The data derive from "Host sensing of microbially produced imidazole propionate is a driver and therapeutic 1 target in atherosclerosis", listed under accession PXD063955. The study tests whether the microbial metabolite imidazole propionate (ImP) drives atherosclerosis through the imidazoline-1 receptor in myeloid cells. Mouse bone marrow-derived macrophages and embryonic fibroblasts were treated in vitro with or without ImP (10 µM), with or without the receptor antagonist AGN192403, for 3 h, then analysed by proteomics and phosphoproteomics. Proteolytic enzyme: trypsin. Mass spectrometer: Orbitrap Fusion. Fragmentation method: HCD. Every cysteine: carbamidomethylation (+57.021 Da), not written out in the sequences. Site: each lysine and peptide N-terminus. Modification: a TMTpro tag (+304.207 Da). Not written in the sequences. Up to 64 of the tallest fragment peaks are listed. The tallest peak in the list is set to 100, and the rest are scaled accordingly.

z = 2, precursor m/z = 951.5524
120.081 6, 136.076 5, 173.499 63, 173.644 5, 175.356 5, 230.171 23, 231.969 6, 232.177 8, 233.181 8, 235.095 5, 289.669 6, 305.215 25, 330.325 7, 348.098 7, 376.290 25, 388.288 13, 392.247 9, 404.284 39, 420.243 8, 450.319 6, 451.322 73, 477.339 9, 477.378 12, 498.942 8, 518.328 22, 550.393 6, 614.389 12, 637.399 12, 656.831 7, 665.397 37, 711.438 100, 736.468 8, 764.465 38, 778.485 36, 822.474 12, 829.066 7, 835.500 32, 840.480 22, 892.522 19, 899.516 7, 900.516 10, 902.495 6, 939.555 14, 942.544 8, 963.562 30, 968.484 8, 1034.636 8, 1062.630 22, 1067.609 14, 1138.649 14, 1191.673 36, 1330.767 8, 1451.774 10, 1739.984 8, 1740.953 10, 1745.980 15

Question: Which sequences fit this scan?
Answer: VNFVAGAVEPYK
Probability: 99%

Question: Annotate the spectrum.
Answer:
mz,ion
120.081,immonium F
136.076,immonium Y
305.215,intact tag
376.290,a1
404.284,b1
451.322,y1
518.328,b2
614.389,y2
637.399,a3
665.397,b3
711.438,y3
736.468,a4
764.465,b4
822.474,y4-H2O
835.500,b5
840.480,y4
892.522,b6
939.555,y5
942.544,parent-H2O^2
963.562,b7
1034.636,a8
1062.630,b8
1067.609,y7
1138.649,y8
1191.673,b9

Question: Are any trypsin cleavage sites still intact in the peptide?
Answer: None were missed.